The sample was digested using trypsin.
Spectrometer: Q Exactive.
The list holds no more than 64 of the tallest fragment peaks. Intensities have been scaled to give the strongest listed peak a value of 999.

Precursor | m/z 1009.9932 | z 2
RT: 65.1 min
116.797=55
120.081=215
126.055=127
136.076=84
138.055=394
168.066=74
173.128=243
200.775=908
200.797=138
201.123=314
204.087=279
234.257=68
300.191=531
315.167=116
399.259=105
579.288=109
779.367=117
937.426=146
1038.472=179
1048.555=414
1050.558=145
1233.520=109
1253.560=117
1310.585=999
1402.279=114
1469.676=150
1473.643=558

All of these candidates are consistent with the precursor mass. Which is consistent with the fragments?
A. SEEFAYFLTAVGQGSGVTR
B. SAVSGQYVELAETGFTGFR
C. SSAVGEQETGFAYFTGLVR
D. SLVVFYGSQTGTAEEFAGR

The peptide is SLVVFYGSQTGTAEEFAGR (D).

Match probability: 0.99
Assignments:
  120.081 immonium F
  136.076 immonium Y
  173.128 a2
  201.123 b2
  300.191 b3
  399.259 b4
  579.288 y5
  779.367 y7
  937.426 y9
  1038.472 y10
  1253.560 y12
  1310.585 y13
  1473.643 y14